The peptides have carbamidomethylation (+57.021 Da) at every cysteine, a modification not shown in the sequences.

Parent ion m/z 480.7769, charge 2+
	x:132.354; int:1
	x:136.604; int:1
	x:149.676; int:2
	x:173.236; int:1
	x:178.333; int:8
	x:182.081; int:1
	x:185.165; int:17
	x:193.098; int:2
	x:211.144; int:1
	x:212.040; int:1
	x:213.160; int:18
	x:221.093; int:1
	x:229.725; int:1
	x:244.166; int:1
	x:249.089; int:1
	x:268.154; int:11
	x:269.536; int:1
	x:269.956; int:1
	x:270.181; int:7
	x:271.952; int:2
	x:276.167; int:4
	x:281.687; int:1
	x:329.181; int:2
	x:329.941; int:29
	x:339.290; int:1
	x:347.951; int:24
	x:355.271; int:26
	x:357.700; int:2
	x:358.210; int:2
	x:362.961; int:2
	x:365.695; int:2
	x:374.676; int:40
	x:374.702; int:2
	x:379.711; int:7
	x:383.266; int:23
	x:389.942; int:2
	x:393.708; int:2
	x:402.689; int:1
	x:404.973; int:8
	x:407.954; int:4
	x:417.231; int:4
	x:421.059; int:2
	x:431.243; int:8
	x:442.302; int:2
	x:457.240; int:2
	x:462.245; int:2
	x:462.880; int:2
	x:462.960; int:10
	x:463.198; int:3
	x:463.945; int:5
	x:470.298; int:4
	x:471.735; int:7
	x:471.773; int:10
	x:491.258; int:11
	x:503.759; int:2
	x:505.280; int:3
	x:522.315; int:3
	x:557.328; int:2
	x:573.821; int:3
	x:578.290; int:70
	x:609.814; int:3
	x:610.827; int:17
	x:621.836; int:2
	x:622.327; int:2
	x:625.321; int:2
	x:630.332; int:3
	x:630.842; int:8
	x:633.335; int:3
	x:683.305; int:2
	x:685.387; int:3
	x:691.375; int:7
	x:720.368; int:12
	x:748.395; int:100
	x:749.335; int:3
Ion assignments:
276.167,y2 +TR
491.258,y4 +SQ
578.290,y5 +S
691.375,y6 +I
748.395,y7 +G
374.702,y7 2+
431.243,y8 2+ +L
213.160,b2 +VL
270.181,b3 +G
383.266,b4 +I
470.298,b5 +S
557.328,b6 +S
685.387,b7 +Q
365.695,y7-H2O 2+
185.165,a2
355.271,a4
442.302,a5
471.773,precursor-H2O 2+
Best candidate: VLGISSQTR
Estimated confidence: 99%
Alternatives: none close
Mods: none
Calculated monoisotopic mass: 959.5400 Da
Intensity explained: 54%
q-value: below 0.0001
Neutral mass: 959.539 Da
Stretches of unproven order: T8-R9

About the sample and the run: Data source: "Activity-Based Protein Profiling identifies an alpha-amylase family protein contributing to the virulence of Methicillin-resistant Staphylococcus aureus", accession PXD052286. The sample was prepared from Staphylococcus aureus. The sample: strain: USA300 JE2; material: cells; medium: tryptic soy agar with 100 mM MgCl2; time: 24 h growth; extract: streptavidin enrichment of probe-labelled proteins. The digest was prepared with trypsin. The measurements used LTQ Orbitrap as the mass spectrometer and CID for fragmentation.